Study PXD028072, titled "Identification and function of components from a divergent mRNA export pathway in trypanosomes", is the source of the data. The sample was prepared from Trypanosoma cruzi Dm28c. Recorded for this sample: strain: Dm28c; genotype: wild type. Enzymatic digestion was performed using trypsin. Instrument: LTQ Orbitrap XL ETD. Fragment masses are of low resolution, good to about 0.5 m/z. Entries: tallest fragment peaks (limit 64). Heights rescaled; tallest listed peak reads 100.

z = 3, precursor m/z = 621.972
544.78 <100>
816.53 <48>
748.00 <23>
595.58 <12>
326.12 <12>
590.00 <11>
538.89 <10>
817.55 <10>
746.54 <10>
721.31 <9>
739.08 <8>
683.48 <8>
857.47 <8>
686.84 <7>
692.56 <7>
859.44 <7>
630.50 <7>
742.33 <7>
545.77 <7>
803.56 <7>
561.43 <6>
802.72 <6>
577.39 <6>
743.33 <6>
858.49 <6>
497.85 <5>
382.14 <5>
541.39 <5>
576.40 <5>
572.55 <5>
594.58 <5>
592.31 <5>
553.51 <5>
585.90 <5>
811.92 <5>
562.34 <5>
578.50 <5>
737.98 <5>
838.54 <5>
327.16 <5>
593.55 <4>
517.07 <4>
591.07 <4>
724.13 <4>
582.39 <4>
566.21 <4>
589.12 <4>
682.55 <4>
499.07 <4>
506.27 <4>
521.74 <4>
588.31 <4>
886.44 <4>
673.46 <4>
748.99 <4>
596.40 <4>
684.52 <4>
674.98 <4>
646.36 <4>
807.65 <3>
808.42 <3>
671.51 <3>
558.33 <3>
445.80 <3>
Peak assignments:
* 544.78 = y13 3+
* 683.48 = y11 2+
* 739.08 = y12-H2O 2+
* 746.54 = b12 2+
* 748.00 = y12 2+
* 816.53 = y13 2+
* 857.47 = y7
* 858.49 = y7 isotope
Match: TMHEDQQHDLQQLLK
Reliability: 0.99
Modifications: none
Chemical formula: C78H126N24O27S
Theoretical neutral mass: 1862.8945 Da
Matched intensity: 41%
Backbone bonds with an ion: 5 of 14
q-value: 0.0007
Neutral mass: 1862.894 Da
Order taken from the database: T1-M2, D5-H8, D9-Q12, L13-K15